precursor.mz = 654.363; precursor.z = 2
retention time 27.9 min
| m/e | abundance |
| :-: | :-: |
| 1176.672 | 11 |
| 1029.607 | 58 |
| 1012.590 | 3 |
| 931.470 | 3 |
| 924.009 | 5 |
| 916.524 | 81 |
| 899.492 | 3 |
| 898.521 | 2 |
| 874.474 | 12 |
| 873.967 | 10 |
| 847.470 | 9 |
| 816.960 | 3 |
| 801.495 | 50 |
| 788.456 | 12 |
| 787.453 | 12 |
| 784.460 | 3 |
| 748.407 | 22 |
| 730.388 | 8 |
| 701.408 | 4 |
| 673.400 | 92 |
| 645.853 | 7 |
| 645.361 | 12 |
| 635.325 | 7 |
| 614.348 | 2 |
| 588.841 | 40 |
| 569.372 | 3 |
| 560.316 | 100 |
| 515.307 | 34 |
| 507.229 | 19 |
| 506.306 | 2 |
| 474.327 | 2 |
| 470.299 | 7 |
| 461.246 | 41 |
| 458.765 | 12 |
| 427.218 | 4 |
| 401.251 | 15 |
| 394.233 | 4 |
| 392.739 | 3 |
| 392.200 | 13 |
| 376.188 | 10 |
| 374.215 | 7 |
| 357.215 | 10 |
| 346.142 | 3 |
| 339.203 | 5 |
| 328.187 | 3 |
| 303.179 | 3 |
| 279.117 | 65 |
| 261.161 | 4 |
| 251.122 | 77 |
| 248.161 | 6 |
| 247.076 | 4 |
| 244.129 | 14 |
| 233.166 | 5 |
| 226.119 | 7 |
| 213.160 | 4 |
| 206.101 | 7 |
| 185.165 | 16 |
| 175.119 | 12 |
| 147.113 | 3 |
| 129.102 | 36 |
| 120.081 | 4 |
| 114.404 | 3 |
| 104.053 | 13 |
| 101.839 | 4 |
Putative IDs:
* MFLDKIVSAQR - secure
Monoisotopic mass: 1306.7067 Da; Intensity explained: 84%
Ion assignments: 104.053 = M immonium, 120.081 = F immonium, 175.119 = y1+, 185.165 = int IV-CO, 213.160 = int IV, 233.166 = int FL-CO, 244.129 = int DK, 251.122 = a2+, 261.161 = int FL, 279.117 = b2+, 303.179 = y2+, 357.215 = int LDK, 374.215 = y3+, 376.188 = int FLD, 392.200 = b3+, 392.739 = y7-NH3++, 401.251 = y7++, 458.765 = y8++, 461.246 = y4+, 470.299 = int LDKI, 506.306 = y9-H2O++, 507.229 = b4+, 515.307 = y9++, 560.316 = y5+, 588.841 = y10++, 635.325 = b5+, 645.361 = parent-H2O++, 645.853 = parent-NH3++, 673.400 = y6+, 748.407 = b6+, 801.495 = y7+, 847.470 = b7+, 899.492 = y8-NH3+, 916.524 = y8+, 1029.607 = y9+, 1176.672 = y10+

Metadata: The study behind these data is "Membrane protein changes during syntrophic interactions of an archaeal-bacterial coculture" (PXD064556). The study covers Nitratidesulfovibrio vulgaris str. Hildenborough and Methanococcus maripaludis S2. Sample details: treatment: monoculture; material: whole cells; medium: CCMA medium, anaerobic, 37 °C; time: stationary phase. Digestion protease: trypsin. For these measurements the instrument was Orbitrap Exploris 480 and fragmentation was done by HCD.